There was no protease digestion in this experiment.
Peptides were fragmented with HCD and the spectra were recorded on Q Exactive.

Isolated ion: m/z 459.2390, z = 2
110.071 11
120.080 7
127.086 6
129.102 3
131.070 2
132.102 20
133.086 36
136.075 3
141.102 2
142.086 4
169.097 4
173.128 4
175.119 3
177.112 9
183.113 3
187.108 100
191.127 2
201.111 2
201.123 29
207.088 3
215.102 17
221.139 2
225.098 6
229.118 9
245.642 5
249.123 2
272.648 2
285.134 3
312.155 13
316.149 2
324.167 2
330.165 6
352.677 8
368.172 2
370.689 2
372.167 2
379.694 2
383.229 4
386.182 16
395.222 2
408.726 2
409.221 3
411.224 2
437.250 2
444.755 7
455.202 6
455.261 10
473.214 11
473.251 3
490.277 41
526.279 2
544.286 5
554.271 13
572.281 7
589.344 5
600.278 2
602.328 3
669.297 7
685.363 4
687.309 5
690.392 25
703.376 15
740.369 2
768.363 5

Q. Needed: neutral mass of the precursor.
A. It is 916.463 Da, since (m/z − 1.00728) × 2 gives that value.

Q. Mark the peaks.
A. y1 = 132.102 | y4 = 455.261 | y5 = 602.328 | y6 = 703.376 | b2 = 215.102 | b3 = 316.149 | b5 = 600.278 | b6 = 687.309 | y4-H2O = 437.250 | y6-H2O = 685.363 | b6-H2O = 669.297 | b7-H2O = 768.363 | a2 = 187.108 | a5 = 572.281 | internal-HSV = 324.167 | internal-TFH-H2O = 368.172 | internal-FHS = 372.167 | internal-TFH = 386.182 | internal-TFHS = 473.214 | immonium H = 110.071 | immonium F = 120.080

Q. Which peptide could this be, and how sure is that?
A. DVTFHSVL
How sure: very high, 99%

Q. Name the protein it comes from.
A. NEDD4-binding protein 2-like 1 (N4BP2L1, Q5TBK1), residues 179 to 186.

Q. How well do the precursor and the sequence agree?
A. Expected m/z 459.2400; deviation -2.2 ppm.

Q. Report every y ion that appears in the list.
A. y1, y4, y5 and y6.

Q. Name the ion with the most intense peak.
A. m/z: 187.108 | Ion: a2 | Description: the first 2 residues (DV), charge 1+, minus CO